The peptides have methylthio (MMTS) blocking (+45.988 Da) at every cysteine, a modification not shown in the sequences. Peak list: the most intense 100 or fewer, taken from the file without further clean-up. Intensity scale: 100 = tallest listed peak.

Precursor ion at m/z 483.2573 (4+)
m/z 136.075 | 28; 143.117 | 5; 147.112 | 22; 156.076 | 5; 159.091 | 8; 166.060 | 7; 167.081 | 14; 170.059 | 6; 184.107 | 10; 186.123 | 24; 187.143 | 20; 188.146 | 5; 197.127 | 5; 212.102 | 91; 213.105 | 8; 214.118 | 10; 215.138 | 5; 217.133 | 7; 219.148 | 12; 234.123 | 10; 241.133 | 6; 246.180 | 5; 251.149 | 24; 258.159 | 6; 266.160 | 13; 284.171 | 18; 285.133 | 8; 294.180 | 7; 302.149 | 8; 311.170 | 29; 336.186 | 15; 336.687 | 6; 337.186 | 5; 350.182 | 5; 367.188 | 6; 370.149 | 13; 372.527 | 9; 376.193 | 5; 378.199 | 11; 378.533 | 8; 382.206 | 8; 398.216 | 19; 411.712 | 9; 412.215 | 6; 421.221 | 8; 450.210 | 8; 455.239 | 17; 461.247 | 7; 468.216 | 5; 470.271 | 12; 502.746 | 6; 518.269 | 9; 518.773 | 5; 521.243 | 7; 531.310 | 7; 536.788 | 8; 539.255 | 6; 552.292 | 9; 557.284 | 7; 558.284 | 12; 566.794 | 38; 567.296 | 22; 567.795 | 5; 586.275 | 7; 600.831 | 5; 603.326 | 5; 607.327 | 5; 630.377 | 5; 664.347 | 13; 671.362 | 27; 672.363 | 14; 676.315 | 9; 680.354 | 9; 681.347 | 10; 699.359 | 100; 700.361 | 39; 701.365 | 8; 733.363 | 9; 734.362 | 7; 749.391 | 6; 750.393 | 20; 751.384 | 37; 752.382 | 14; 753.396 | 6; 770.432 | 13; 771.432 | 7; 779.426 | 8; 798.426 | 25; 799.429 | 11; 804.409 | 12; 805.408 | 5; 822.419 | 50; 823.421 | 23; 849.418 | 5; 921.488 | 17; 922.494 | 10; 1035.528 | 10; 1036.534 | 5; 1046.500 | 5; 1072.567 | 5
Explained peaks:
* 147.11 = y1
* 184.11 = int(PN-CO)
* 186.12 = int(NV-CO)
* 197.13 = int(VP)
* 212.10 = int(PN)
* 213.11 = int(PN) iso1
* 214.12 = int(NV)
* 251.15 = b2
* 266.16 = y2-H2O
* 284.17 = y2
* 285.13 = int(HF)
* 302.15 = int(FGP)
* 311.17 = int(VPN)
* 350.18 = b6(2+)
* 367.19 = y7-H2O(2+)
* 376.19 = y7(2+)
* 378.20 = y11(3+)
* 378.53 = y11(3+) iso1
* 382.21 = int(PNVA)
* 398.22 = b3
* 411.71 = y8(2+)
* 412.22 = y8(2+) iso1
* 455.24 = b4
* 461.25 = y9(2+)
* 470.27 = y4
* 518.27 = y10(2+)
* 518.77 = y10(2+) iso1
* 552.29 = b5
* 558.28 = y11-NH3(2+)
* 566.79 = y11(2+)
* 567.30 = y11(2+) iso1
* 567.80 = y11(2+) iso2
* 607.33 = y5
* 664.35 = y6
* 671.36 = a6
* 672.36 = a6 iso1
* 681.35 = b6-H2O
* 699.36 = b6
* 700.36 = b6 iso1
* 701.37 = b6 iso2
* 733.36 = y7-H2O
* 734.36 = y7-H2O iso1
* 751.38 = y7
* 752.38 = y7 iso1
* 770.43 = a7
* 771.43 = a7 iso1
* 798.43 = b7
* 799.43 = b7 iso1
* 804.41 = y8-H2O
* 805.41 = y8-H2O iso1
* 822.42 = y8
* 823.42 = y8 iso1
* 921.49 = y9
* 922.49 = y9 iso1
* 1035.53 = y10
* 1036.53 = y10 iso1
Top candidate: LHFGPFVPNVASGHSVHK (high)
Modifications: none
Precursor error: -0.4 ppm
Protein match: Ornithine aminotransferase (CAR2, P07991)
Taxon: Saccharomyces cerevisiae
Order not shown by the fragments: L1-H2, S15-V16

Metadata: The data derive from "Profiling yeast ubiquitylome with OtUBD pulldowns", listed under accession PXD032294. Sample origin: Saccharomyces cerevisiae. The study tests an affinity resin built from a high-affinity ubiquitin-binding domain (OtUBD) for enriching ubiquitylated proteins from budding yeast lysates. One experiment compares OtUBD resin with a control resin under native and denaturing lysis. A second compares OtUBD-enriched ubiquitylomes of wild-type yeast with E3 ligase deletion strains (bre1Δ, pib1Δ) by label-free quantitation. Digestion was done with trypsin. Note that the instrument was Q Exactive.